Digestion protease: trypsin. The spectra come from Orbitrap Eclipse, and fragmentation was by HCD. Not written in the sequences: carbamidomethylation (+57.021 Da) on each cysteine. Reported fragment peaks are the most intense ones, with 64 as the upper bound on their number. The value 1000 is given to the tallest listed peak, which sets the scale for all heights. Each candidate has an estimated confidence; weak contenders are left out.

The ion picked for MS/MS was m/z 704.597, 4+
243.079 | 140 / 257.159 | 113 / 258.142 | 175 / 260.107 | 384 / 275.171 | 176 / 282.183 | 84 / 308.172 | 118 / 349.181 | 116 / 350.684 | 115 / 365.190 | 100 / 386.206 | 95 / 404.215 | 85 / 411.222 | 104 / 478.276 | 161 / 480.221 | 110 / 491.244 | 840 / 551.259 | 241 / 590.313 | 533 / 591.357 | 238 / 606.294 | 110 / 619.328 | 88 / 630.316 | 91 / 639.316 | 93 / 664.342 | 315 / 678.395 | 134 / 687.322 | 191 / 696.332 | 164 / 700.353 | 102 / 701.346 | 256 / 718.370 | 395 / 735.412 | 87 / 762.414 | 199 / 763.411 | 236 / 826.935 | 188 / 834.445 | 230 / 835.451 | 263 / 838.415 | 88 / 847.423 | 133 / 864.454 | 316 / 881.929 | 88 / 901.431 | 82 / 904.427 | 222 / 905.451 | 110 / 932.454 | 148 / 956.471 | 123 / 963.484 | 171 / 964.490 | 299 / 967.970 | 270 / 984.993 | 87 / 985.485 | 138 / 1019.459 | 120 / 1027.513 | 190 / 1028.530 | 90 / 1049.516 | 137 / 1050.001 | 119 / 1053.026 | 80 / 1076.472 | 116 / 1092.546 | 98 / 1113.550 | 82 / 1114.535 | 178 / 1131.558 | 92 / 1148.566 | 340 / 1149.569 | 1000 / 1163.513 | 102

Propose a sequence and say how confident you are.
LGHGLLSGEYSKPALESGDGEQVSEQK
Probability: 0.99

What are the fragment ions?
y2-H2O (257.159); y2-NH3 (258.142); y2 (275.171); int PAL (282.183); b3 (308.172); y6-H2O(2+) (350.684); b4 (365.190); y3-H2O (386.206); y3 (404.215); int PALE (411.222); b5 (478.276); y4 (491.244); y5 (590.313); b6 (591.357); b7 (678.395); parent-NH3(4+) (700.353); y6-NH3 (701.346); y6 (718.370); b8 (735.412); b15(2+) (762.414); b16(2+) (826.935); y7 (847.423); b9 (864.454); y26(3+) (901.431); y8 (904.427); b19(2+) (956.471); b20(2+) (984.993); y9 (1019.459); b10 (1027.513); b21(2+) (1049.516); y10 (1076.472); b22(2+) (1113.550); b11 (1114.535); y11 (1163.513)
Probable second peptide in the scan: MQGQEAVLAMSSR [z=2] - b2 (260.107); y3 (349.181); y4 (480.221); y5 (551.259); y6 (664.342); y7 (763.411); y8 (834.445); y9 (963.484); y11 (1148.566)